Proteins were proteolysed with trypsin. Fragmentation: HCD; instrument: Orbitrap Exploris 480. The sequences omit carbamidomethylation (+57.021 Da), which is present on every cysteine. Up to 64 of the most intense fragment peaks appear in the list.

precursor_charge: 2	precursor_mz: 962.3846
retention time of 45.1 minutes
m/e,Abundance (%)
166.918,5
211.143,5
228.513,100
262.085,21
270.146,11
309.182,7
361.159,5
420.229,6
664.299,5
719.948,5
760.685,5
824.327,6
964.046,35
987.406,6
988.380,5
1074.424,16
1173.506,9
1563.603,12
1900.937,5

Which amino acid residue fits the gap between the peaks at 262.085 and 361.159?
The gap is 99.074, which matches valine (V), residue mass 99.068.

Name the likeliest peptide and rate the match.
TCVTCEVSYCDECLK
Conf.: 0.99

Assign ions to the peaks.
420.229 [y3], 664.299 [y5], 824.327 [y6], 987.406 [y7], 1074.424 [y8], 1173.506 [y9], 1563.603 [y12], 262.085 [b2], 361.159 [b3]

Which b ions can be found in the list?
b2 and b3.

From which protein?
E3 ubiquitin-protein ligase Midline-1 (MID1, O15344), residues 133 to 147.

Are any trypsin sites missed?
No.

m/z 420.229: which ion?
That peak, m/z 420.229, is y3: the last 3 residues (CLK), charge 1+.